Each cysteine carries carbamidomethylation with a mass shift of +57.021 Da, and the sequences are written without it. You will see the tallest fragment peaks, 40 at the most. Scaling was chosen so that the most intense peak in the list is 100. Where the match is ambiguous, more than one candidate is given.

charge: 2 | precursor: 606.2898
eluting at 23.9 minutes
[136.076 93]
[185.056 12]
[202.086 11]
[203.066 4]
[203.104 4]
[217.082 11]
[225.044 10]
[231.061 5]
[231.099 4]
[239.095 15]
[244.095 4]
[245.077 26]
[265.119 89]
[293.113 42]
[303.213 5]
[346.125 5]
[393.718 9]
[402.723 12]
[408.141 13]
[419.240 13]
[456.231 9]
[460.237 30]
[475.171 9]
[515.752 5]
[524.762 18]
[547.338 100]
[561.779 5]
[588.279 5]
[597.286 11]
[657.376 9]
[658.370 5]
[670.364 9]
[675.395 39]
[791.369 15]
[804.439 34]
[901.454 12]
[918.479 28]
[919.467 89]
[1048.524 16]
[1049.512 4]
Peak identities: 303.213 (y2) | 547.338 (y4) | 675.395 (y5) | 804.439 (y6) | 402.723 (y6++) | 919.467 (y7) | 460.237 (y7++) | 524.762 (y8++) | 293.113 (b2) | 408.141 (b3) | 658.370 (y5-NH3) | 393.718 (y6-H2O++) | 901.454 (y7-H2O) | 515.752 (y8-H2O++) | 265.119 (a2) | 597.286 (precursor-H2O++) | 217.082 (internal EN[+0.9840]-CO) | 245.077 (internal EN[+0.9840]) | 136.076 (imm(Y))
Leading candidate: YEN[+0.9840]EQPFRK, 99%
Molecular formula: C54H78N14O18 | Mass error: +2.6 ppm | Precursor neutral mass: 1210.565 Da | Residues whose order the peaks leave open: P6-F7, R8-K9

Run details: This one is from Homo sapiens. Digestion of the proteins employed trypsin. Fragmented using HCD.